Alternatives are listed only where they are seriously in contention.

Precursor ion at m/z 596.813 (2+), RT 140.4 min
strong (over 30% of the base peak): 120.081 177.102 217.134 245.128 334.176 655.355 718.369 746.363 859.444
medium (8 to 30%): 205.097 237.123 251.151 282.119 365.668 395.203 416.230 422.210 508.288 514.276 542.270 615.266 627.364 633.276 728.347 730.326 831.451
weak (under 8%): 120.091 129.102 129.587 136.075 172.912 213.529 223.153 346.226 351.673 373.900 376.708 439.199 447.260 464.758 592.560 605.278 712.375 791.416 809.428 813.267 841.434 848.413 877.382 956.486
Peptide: GFFGSHLLPFA
Conf.: 99%
Calculated monoisotopic mass: 1191.6077 Da | Explained intensity: 72% | Backbone bonds with an ion: 5 of 10 | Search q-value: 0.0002 | Protein's organism: Homo sapiens | Observed mass: 1191.611 Da | Specificity: one end was not made by the enzyme
Identified fragments:
imm F: 120.081
a2: 177.102
b2: 205.097
internal PF-CO: 217.134
internal HL-CO: 223.153
y2: 237.123
internal PF: 245.128
internal HL: 251.151
internal GSH: 282.119
y3: 334.176
internal GSHL: 395.203
internal FFGS: 439.199
y4: 447.260
a6: 605.278
b6-H2O: 615.266
b6: 633.276
a7: 718.369
b7-H2O: 728.347
b7: 746.363
a8: 831.451
b8-H2O: 841.434
b8: 859.444

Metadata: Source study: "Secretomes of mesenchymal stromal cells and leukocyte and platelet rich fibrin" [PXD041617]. In terms of species, the sample is from Homo sapiens. Sample details: material: L-PRF conditioned medium; extract: conditioned medium, 3 kDa ultrafiltration. Proteolytic enzyme: trypsin. Note that the data were acquired on LTQ Orbitrap Elite with HCD fragmentation.